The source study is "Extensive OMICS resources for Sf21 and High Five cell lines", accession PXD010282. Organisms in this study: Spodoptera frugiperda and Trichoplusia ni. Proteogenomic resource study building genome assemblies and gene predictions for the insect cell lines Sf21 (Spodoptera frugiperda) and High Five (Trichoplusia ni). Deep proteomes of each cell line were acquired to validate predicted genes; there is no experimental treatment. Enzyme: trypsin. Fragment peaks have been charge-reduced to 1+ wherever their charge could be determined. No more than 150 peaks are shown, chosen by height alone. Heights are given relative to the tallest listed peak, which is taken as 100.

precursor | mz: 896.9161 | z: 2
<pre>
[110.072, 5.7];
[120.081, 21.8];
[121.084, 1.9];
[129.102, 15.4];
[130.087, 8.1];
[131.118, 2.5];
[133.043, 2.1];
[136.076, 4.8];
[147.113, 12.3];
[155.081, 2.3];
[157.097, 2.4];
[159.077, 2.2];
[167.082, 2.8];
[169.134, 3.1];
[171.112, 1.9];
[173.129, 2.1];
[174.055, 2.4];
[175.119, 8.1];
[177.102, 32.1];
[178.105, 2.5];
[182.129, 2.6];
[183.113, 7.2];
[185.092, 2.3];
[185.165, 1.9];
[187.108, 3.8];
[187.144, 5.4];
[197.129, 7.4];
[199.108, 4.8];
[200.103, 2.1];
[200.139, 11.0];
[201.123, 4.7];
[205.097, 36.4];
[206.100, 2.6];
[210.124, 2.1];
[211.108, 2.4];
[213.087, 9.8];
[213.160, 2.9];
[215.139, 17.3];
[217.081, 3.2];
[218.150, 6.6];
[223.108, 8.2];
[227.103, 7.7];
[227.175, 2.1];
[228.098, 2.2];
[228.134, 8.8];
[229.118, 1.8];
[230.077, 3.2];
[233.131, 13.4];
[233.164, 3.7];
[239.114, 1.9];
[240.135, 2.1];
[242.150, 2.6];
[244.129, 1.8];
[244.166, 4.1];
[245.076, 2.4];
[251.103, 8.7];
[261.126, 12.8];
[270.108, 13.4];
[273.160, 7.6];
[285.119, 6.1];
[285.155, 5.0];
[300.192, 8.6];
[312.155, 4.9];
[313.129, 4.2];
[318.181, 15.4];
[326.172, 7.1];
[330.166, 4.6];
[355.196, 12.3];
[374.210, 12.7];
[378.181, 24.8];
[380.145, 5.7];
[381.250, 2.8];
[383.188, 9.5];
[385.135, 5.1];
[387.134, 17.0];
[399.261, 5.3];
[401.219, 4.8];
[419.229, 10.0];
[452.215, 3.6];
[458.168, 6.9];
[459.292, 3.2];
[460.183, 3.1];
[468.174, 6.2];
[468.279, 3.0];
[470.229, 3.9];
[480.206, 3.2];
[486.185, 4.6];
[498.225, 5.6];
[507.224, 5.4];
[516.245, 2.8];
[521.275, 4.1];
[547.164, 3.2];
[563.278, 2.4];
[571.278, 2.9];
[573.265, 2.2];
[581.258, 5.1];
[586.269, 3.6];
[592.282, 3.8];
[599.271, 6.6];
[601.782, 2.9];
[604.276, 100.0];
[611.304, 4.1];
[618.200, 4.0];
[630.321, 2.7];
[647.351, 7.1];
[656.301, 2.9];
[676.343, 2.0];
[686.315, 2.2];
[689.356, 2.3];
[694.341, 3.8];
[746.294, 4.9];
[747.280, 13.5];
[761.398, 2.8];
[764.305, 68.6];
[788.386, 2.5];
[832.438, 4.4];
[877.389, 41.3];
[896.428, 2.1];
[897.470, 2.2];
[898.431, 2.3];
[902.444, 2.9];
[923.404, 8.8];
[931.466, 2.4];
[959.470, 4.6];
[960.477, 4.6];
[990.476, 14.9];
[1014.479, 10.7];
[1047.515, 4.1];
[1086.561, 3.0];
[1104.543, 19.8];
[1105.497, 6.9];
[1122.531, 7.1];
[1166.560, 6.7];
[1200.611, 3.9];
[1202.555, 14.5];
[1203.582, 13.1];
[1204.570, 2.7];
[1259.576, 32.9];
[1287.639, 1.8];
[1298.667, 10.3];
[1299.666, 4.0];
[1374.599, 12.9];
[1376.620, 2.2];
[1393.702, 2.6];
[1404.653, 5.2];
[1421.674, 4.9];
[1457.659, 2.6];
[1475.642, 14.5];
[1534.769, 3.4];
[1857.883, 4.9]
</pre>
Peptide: GFITDGPDIIC[Carbamidomethyl]PEC[Carbamidomethyl]AK, confident
Elemental formula: C77H121N19O26S2
Calculated mass: 1791.8172 Da
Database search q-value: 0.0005
Neutral mass: 1791.818 Da
Peak identities:
| m/z | ion |
|---|---|
| 604.276 | y5 |
| 764.305 | y6 |
| 877.389 | y7 |
| 205.097 | b2 |
| 1259.576 | y11 |
| 177.102 | a2 |
| 378.181 | y3 |
| 120.081 | imm(F) |
| 215.139 | int(IT) |
| 387.134 | int(C[Carbamidomethyl]PE) |
| 318.181 | b3 |
| 129.102 | y1-H2O |
| 990.476 | y8 |
| 1475.642 | y13 |
| 1202.555 | y10 |
| 747.280 | y6-NH3 |
| 270.108 | int(DGP) |
| 1374.599 | y12 |
| 147.113 | y1 |
| 200.139 | y2-H2O |
| 419.229 | b4 |
| 213.087 | int(PD) |
| 130.087 | y1-NH3 |
| 227.103 | int(PE) |
| 197.129 | int(IT-H2O) |
| 326.172 | int(PDI) |
| 458.168 | int(PEC[Carbamidomethyl]A) |
| 1105.497 | y9 |
| 218.150 | y2 |
| 507.224 | y4 |
| 187.144 | int(IT-CO) |
| 385.135 | int(DGPD) |
| 312.155 | int(ITD-H2O) |
| 746.294 | y6-H2O |
| 401.219 | b4-H2O |
| 199.108 | int(PE-CO) |
| 201.123 | y2-NH3 |
| 330.166 | int(ITD) |
| 586.269 | y5-H2O |
| 217.081 | int(TD) |
| 547.164 | int(C[Carbamidomethyl]PEC[Carbamidomethyl]) |
| 601.782 | y10^2+ |
| 516.245 | b5-H2O |
| 206.100 | b2 isotope |
| 178.105 | a2 isotope |
| 155.081 | int(GP) |
| 185.092 | int(PD-CO) |
| 573.265 | b6-H2O |
| 227.175 | int(II) |
| 133.043 | imm(C(cam)) |
| 121.084 | imm(F) isotope |
| 229.118 | int(DI) |